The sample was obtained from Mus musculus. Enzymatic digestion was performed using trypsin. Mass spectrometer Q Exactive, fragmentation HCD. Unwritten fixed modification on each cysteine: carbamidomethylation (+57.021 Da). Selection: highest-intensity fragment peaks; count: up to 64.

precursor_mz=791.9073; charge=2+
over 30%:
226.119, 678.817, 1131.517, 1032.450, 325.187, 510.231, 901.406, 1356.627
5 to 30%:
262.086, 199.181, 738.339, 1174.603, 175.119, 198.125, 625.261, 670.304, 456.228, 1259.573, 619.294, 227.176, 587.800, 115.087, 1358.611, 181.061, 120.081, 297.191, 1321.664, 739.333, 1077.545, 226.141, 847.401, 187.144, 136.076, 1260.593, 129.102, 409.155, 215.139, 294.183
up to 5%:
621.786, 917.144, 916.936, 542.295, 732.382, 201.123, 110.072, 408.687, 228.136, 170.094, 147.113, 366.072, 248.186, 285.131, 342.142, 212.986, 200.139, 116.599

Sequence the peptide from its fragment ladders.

Given a precursor m/z of 791.9073 and a charge of 2+, the neutral mass equals 1581.800 Da.

y ions: C-terminus first, starting mass water plus a proton (19.018):
y1 175.119: +156.101 = R
y(n) 510.231: +335.112 = a gap of unknown composition
y(n) 625.261: +115.030 = D
y(n) 738.339: +113.078 = L/I
y(n) 901.406: +163.067 = Y
y(n) 1032.450: +131.044 = M
y(n) 1131.517: +99.067 = V
y(n) 1259.573: +128.056 = Q
y(n) 1356.627: +97.054 = P
Delta mass, final y ion to intact peptide (MH+): 226.18 = a gap consistent with L/I + L/I

That gives [gap 226.18]PQVMYLD[gap 335.112]R; these steps do not settle the rest. Any L could be I.

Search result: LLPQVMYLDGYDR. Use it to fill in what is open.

LL weighs 226.168, for the gap of 226.18.
GYD weighs 335.112, for the gap of 335.112.
Calculated mass 1581.786 Da; observed 1581.800 Da.

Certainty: firm
Explained peaks: int(PQ) (226.119), y11(2+) (678.817), y9 (1131.517), y8 (1032.450), int(PQV) (325.187), y4 (510.231), y7 (901.406), y11 (1356.627), a2 (199.181), y6 (738.339), y1 (175.119), int(PQ-CO) (198.125), y5 (625.261), y11-NH3(2+) (670.304), int(PQVM) (456.228), y10 (1259.573), int(PQVMY) (619.294), b2 (227.176), imm Y (136.076), int(QV) (228.136), int(QV-CO) (200.139)